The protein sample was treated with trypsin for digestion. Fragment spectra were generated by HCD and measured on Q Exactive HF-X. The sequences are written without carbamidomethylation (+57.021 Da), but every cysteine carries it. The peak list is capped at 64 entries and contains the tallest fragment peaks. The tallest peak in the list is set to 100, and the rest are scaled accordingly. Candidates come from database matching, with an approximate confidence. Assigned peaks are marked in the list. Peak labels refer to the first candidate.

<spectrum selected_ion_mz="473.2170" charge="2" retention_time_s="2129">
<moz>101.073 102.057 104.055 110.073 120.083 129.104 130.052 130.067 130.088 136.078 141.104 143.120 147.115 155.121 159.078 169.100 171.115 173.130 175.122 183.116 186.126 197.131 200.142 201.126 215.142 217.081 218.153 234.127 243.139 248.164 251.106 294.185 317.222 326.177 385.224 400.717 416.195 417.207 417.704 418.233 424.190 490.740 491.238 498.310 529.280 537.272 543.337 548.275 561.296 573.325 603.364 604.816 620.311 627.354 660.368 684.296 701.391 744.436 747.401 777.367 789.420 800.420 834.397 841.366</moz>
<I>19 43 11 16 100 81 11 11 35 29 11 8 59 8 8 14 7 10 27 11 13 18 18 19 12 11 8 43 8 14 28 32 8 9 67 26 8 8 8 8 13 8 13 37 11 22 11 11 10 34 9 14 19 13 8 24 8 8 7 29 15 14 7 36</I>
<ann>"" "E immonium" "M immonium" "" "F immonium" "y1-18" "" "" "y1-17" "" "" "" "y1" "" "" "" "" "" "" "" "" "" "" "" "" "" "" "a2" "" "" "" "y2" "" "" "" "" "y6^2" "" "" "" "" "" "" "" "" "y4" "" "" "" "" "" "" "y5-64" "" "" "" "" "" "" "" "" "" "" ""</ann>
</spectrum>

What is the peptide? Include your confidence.
- NFM(ox)NEFK, confident
Apparently also in the isolation window: RIDIEGEQNITK (3+), giving y2 at 248.164, b3 at 385.224, b4 at 498.310, b5 at 627.354, y7 at 789.420